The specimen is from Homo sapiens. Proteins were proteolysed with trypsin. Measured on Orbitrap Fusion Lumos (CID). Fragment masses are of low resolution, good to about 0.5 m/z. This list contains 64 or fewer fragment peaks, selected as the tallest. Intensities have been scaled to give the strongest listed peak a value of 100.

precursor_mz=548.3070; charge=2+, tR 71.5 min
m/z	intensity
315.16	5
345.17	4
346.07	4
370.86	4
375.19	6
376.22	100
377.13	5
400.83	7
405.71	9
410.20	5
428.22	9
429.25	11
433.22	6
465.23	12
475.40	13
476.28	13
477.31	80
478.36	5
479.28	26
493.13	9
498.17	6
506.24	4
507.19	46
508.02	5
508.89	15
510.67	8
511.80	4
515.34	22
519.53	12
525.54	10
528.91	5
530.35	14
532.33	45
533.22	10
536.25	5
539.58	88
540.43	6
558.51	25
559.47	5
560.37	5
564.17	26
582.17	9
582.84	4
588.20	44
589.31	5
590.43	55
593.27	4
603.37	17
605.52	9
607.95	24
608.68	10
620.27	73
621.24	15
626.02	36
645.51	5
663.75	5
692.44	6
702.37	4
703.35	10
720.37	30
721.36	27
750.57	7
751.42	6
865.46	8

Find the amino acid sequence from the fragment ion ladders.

The neutral mass calculated from the precursor m/z 548.3070 and charge 2+ is 1094.599 Da.

y series, read from the C-terminus, starting from water plus a proton (19.018):
y1 376.22: +357.20 = K(+229.16)
y2 475.40: +99.18 = V
y3 532.33: +56.93 = G
y4 603.37: +71.04 = A
y5 750.57: +147.20 = F
y6 865.46: +114.89 = D
Step from the last y ion to MH+: 230.15 = a gap consistent with D + D, or E + T, or M + V

In the b series, reading runs from the N-terminus and begins at a proton (1.007):
b? 346.07: +345.06 = a gap that this step does not resolve
b? 493.13: +147.06 = F
b? 564.17: +71.04 = A
b? 720.37: +156.20 = a gap consistent with R, or G + V
Last b -> MH+ - H2O (whole peptide): 357.23 = K(+229.16)

Sequence with mass gaps: <gap 230.15>DFAGVK[+229.1629].

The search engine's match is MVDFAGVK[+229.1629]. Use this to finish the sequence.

230.15: MV, 230.109 by calculation
The whole peptide comes to 1094.600 Da, against 1094.599 measured.

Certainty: very strong
Fragment ions:
376.22  y1
539.58  prec-H2O^2
532.33  y3
720.37  b7
564.17  b5
515.34  y3-NH3
603.37  y4
475.40  y2
465.23  a4
533.22  y3+i
493.13  b4
865.46  y6
750.57  y5
433.22  y6^2
377.13  y1+i
536.25  a5
593.27  a6
702.37  b7-H2O
346.07  b3